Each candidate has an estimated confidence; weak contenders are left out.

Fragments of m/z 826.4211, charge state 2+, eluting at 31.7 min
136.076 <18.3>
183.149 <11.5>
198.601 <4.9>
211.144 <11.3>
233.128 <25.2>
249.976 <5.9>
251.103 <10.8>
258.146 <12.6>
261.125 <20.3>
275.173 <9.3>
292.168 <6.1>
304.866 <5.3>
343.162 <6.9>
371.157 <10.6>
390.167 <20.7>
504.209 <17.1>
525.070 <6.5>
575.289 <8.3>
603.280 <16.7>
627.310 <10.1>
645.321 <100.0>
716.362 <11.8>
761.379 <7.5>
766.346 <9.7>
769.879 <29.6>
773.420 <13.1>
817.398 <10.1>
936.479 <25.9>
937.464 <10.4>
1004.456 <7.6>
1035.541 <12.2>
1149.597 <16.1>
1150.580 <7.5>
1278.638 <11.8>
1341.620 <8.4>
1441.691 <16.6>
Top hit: IPYENVYKPGTDQK
Match confidence: secure
PTMs: none
Mass error: +1.4 ppm
Cleavages seen: 9 of 13
Precursor neutral mass: 1650.828 Da
What each peak is:
* 275.173 = y2
* 645.321 = y6
* 773.420 = y7
* 936.479 = y8
* 1035.541 = y9
* 1149.597 = y10
* 575.289 = y10^2
* 1278.638 = y11
* 1441.691 = y12
* 769.879 = y13^2
* 211.144 = b2
* 716.362 = b6
* 258.146 = y2-17
* 627.310 = y6-18
* 761.379 = y13-17^2
* 183.149 = a2
* 233.128 = internal-PY-28
* 261.125 = internal-PY
* 292.168 = internal-YK
* 343.162 = internal-ENV
* 371.157 = internal-PGTD
* 390.167 = internal-PYE
* 504.209 = internal-PYEN
* 603.280 = internal-PYENV
* 766.346 = internal-PYENVY
* 136.076 = Y immonium

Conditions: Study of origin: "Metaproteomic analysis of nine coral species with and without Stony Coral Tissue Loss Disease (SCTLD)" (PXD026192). The sample: organism: Pseudodiploria clivosa; material: coral nubbin (tissue with skeleton). The protease used was trypsin. Source instrument: Orbitrap Fusion Lumos.